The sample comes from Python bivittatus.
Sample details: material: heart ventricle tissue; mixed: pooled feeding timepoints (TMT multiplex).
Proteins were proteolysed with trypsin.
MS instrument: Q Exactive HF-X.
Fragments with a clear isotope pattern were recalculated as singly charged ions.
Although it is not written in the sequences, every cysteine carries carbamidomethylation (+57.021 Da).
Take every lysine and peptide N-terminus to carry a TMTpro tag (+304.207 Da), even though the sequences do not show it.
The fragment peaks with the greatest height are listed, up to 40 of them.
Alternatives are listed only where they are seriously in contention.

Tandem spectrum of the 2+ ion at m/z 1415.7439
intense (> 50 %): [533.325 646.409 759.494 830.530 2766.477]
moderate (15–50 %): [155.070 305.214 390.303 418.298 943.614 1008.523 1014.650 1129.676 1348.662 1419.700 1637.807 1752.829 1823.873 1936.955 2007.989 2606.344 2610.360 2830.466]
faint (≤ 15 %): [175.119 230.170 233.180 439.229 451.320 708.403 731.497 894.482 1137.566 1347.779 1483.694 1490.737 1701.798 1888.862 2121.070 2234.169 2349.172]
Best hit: IDLIAIADFAAGAM[Oxidation]ENWGLVTYR
How sure: 0.99
Monoisotopic mass: 2829.4696 Da | Matched intensity: 85% | From protein: Aminopeptidase (NPEPPS, A0A9F2KV83) | Measured neutral mass: 2829.473 Da | Order not fixed by the main ion series: F9-A10, A11-M14, G18-V20, T21-Y22
Interpreted peaks: [(175.119, "y1"), (305.214, "tag ion"), (390.303, "a1"), (418.298, "b1"), (439.229, "y3"), (533.325, "b2"), (646.409, "b3"), (708.403, "y6"), (731.497, "a4"), (759.494, "b4"), (830.530, "b5"), (894.482, "y7"), (943.614, "b6"), (1008.523, "y8"), (1014.650, "b7"), (1129.676, "b8"), (1137.566, "y9"), (1347.779, "b10"), (1348.662, "y12-CH4SO"), (1419.700, "y13-CH4SO"), (1483.694, "y13"), (1490.737, "y14-CH4SO"), (1637.807, "y15-CH4SO"), (1701.798, "y15"), (1752.829, "y16-CH4SO"), (1823.873, "y17-CH4SO"), (1936.955, "y18-CH4SO"), (2007.989, "y19-CH4SO"), (2121.070, "y20-CH4SO"), (2234.169, "y21-CH4SO"), (2349.172, "y22-CH4SO"), (2830.466, "prec")]